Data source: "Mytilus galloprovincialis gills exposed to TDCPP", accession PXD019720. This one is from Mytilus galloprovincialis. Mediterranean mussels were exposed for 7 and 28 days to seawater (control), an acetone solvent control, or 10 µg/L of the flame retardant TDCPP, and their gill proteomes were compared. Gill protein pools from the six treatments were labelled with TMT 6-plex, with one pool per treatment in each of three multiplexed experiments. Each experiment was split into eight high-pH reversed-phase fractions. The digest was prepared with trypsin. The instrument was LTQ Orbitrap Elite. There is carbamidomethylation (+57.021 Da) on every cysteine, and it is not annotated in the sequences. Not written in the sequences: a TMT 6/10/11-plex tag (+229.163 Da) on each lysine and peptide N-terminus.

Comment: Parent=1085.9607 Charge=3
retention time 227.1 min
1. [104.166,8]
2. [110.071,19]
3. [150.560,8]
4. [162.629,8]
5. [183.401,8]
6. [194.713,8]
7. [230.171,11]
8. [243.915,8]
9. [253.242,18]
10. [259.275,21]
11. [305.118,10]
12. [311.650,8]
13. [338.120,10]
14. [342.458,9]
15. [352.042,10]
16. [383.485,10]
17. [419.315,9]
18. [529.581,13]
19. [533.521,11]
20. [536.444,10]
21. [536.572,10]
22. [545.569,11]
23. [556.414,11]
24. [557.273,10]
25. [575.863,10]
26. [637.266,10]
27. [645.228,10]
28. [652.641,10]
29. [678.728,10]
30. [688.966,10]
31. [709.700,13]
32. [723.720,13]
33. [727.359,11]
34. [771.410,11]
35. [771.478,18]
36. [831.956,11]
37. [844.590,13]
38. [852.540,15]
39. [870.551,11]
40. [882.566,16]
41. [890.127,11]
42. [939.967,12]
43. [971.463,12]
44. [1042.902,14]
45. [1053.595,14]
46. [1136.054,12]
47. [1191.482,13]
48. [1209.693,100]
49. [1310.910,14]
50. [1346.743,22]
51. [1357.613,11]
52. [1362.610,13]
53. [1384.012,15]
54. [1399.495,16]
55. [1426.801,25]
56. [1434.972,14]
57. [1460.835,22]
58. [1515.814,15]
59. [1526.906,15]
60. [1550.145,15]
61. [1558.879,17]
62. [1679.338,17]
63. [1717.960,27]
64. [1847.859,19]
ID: VILESVSNQNLIGTVLHPNGNIAELLLR
How sure: low, 60%
Close rivals: none in contention
Observed mass: 3254.860 Da
Explained peaks: y11 1209.693, y12 1346.743, y14 1558.879, b5 771.478, b6 870.551, b11 1426.801, b6-H2O 852.540, b8-H2O 1053.595, immonium H 110.071, intact tag 230.171